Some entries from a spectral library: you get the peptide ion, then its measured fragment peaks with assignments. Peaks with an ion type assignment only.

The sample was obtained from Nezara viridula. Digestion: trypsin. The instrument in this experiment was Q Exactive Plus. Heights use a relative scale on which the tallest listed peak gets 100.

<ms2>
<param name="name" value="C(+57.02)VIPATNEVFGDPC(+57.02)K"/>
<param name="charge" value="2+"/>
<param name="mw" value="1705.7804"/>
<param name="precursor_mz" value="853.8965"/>
<productMz>129.102 133.043 141.102 147.113 169.097 232.111 258.090 260.106 270.145 307.143 345.195 373.189 404.195 513.228 519.222 576.245 612.300 658.802 667.805 723.311 822.379 951.425 1065.463 1166.512 1237.550 1316.597 1317.594 1334.603 1447.689</productMz>
<int>2 4 5 2 9 60 3 100 3 2 6 21 24 4 2 5 5 3 17 10 5 2 4 7 4 3 3 70 7</int>
<ann>"y1-H2O" "a1" "internal PA-CO" "y1" "internal PA" "a2" "internal PC(+57.02)" "b2" "internal PAT" "y2" "a3" "b3" "y3" "internal PATNE" "y4" "y5" "internal PATNEV" "y12-H2O²⁺" "y12²⁺" "y6" "y7" "y8" "y9" "y10" "y11" "y12-H2O" "y12-H2O iso1" "y12" "y13"</ann>
</ms2>
Chance of being right: 99%

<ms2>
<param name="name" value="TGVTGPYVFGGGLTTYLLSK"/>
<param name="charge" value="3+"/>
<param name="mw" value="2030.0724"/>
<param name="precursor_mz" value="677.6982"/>
<productMz>147.112 159.076 201.122 205.096 233.128 234.145 258.144 261.122 318.142 347.228 359.191 360.193 378.199 398.201 404.229 460.312 623.375 658.319 724.424 757.388 775.397 825.469 995.577 1052.605 1075.521 1093.522 1109.616 1256.684</productMz>
<int>11 23 7 9 8 36 10 10 6 23 5 8 9 5 8 17 30 26 41 24 52 100 10 24 9 24 72 27</int>
<ann>"y1" "b2" "internal VT" "internal FG" "internal PY-CO" "y2" "b3" "internal PY" "internal GPY" "y3" "b4" "internal PYV" "internal TYL" "b5-H2O" "y7-H2O²⁺" "y4" "y5" "b7-H2O" "y6" "b8-H2O" "b8" "y7" "y9" "y10" "b12-H2O" "b12" "y11" "y12"</ann>
</ms2>
Chance of being right: 99%

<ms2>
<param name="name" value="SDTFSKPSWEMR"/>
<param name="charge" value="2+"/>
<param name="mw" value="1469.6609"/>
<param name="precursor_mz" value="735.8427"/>
<productMz>102.055 120.081 175.071 175.119 203.067 216.134 217.083 286.103 304.114 306.159 336.157 433.170 467.235 520.208 538.219 584.285 634.808 805.366 933.461 1020.495</productMz>
<int>10 6 7 14 7 19 4 27 26 12 4 11 4 5 7 7 23 100 12 22</int>
<ann>"imm. E" "imm. F" "a2" "y1" "b2" "internal SK" "internal DT" "b3-H2O" "b3" "y2" "internal TFS" "b4-H2O" "y7²⁺" "b5-H2O" "b5" "y9²⁺" "y10²⁺" "y6" "y7" "y8"</ann>
</ms2>
Chance of being right: 90%